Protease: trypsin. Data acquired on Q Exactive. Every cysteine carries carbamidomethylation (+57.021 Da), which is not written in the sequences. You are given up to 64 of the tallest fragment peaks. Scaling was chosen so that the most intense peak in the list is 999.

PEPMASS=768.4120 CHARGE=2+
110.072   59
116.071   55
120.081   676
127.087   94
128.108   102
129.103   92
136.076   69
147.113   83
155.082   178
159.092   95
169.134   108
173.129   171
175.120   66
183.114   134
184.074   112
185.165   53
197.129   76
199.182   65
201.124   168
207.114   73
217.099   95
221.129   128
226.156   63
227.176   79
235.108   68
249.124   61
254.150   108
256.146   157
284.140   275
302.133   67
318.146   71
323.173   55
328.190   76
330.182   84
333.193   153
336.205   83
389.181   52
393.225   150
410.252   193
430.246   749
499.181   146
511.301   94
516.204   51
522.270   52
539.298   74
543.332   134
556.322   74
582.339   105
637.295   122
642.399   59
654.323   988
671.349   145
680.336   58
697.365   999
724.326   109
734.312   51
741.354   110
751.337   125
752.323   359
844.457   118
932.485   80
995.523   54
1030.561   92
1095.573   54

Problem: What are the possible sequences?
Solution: VTFSASVSDVLPWK (secure, 99%)

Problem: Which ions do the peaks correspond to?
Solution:
| m/z | ion |
|---|---|
| 120.08 | Imm-F |
| 129.10 | y(1)-18 |
| 147.11 | y(1) |
| 159.09 | Imm-W |
| 173.13 | a(2) |
| 183.11 | b(2)-18 |
| 201.12 | b(2) |
| 302.13 | int VSD |
| 328.19 | int DVL |
| 330.18 | b(3)-18 |
| 333.19 | y(2) |
| 430.25 | y(3) |
| 543.33 | y(4) |
| 642.40 | y(5) |
| 844.46 | y(7) |
| 1030.56 | y(9) |

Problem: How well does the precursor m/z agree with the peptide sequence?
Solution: Theoretical m/z = 768.4088, thus error = +4.1 ppm.

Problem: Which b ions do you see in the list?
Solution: b2.

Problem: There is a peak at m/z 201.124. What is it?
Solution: m/z 201.124 = b(2); the first 2 residues (VT), charge 1+.